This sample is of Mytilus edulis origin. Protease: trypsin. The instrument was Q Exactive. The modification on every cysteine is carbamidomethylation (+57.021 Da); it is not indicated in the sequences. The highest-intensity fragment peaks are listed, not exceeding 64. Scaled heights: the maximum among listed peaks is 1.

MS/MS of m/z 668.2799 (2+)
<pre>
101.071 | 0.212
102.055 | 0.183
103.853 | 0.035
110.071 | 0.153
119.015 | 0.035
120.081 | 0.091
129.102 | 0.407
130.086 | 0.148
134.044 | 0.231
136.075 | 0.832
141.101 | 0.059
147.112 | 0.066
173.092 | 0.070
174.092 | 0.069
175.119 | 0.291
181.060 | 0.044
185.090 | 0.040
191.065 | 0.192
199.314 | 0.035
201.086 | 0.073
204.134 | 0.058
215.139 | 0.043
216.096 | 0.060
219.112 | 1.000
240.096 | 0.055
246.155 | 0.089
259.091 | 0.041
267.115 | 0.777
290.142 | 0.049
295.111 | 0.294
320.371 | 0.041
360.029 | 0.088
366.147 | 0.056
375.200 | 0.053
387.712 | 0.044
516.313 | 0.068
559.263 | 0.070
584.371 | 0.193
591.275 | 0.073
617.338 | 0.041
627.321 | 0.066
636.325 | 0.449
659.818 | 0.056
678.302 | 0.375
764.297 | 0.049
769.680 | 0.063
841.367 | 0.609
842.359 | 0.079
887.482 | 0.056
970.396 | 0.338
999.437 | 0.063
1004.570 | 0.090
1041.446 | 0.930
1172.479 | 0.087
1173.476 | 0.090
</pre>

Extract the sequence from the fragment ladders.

Converting the precursor at m/z 668.2799 (2+) to neutral mass gives 1334.545 Da.

Start at 19.018 (water plus a proton) and follow the y series from the C-terminus:
y1 175.119: +156.101 = R
y2 246.155: +71.036 = A
y3 375.200: +129.045 = E
y5 591.275: +216.075 = a gap that could be D + T, or E + S
y6 678.302: +87.027 = S
y7 841.367: +163.065 = Y
y8 970.396: +129.029 = E
y9 1041.446: +71.050 = A
y10 1172.479: +131.033 = M
MH+ exceeds the last y ion by 163.07, corresponding to Y

b series | from N-terminus | start H+ (1.007):
b2 295.111: +294.104 = a gap that could be F + M(+15.99), or M + Y
b3 366.147: +71.036 = A

These steps get as far as YMAEYS(216.075 Da)EAR, leaving the gaps open.

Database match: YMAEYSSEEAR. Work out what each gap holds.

216.075: SE, 216.075 by calculation
Total: 1334.545 Da calculated, 1334.545 Da from the precursor.

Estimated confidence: 99%
Assignments: 1041.45: y9, 136.08: immonium Y, 267.12: a2, 841.37: y7, 678.30: y6, 970.40: y8, 295.11: b2, 175.12: y1, 102.06: immonium E, 1173.48: y10 isotope, 246.16: y2, 1172.48: y10, 591.28: y5, 201.09: int. AE, 173.09: int. AE-CO, 366.15: b3, 375.20: y3, 259.09: int. EE